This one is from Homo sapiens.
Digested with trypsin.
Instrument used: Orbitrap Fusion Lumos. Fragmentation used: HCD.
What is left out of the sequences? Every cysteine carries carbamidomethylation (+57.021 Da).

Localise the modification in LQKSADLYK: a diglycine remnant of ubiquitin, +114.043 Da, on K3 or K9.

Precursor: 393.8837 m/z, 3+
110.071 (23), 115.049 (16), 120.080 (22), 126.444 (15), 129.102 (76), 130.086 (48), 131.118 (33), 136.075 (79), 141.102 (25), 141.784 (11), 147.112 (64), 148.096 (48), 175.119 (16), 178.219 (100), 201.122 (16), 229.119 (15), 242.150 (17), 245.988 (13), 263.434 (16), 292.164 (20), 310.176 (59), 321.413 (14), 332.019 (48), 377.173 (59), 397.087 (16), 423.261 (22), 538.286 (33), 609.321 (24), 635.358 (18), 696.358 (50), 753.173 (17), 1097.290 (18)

y(1) at 147.112, y(2) at 310.176 and y(6) at 696.358: consistent with K3, not with K9. The location is K3: LQK[GG]SADLYK.

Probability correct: 99%
Marked peaks: y(1) 147.112; y(2) 310.176; y(3) 423.261; y(4) 538.286; y(5) 609.321; y(6) 696.358; b(2) 242.150; y(1)-H2O 129.102; y(1)-NH3 130.086; y(2)-H2O 292.164; Y immonium 136.075